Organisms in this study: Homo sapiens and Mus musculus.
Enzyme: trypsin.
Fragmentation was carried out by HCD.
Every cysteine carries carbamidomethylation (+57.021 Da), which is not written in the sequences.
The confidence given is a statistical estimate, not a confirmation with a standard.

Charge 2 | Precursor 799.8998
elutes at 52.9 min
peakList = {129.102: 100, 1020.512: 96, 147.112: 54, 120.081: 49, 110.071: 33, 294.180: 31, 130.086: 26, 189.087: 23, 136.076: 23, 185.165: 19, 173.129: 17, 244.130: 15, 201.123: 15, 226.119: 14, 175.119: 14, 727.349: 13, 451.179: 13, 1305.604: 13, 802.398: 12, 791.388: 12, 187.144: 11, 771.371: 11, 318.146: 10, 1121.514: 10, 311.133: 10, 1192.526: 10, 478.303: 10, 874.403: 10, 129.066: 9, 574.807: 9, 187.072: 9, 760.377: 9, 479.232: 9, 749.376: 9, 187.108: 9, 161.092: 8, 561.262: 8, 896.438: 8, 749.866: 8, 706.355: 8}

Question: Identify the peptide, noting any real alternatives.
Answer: TSFDKPDQMAALFK (0.99)

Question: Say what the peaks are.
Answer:
* 147.11 = y(1)
* 294.18 = y(2)
* 478.30 = y(4)
* 1020.51 = y(9)
* 574.81 = y(10)(2+)
* 749.38 = y(13)(2+)
* 189.09 = b(2)
* 451.18 = b(4)
* 1192.53 = b(11)
* 1305.60 = b(12)
* 129.10 = y(1)-18
* 130.09 = y(1)-17
* 318.15 = b(3)-18
* 561.26 = b(5)-18
* 161.09 = a(2)
* 791.39 = prec-17(2+)
* 244.13 = int DK
* 120.08 = F immonium

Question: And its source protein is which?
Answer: Nck-associated protein 1 (NCKAP1, Q9Y2A7, Homo sapiens), residues 882 to 895 (other genes whose proteins hold it: 1).

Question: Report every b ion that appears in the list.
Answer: b2, b4, b11 and b12.

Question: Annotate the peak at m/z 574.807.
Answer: It is y(10)(2+) at m/z 574.807: the last 10 residues (KPDQMAALFK), charge 2+.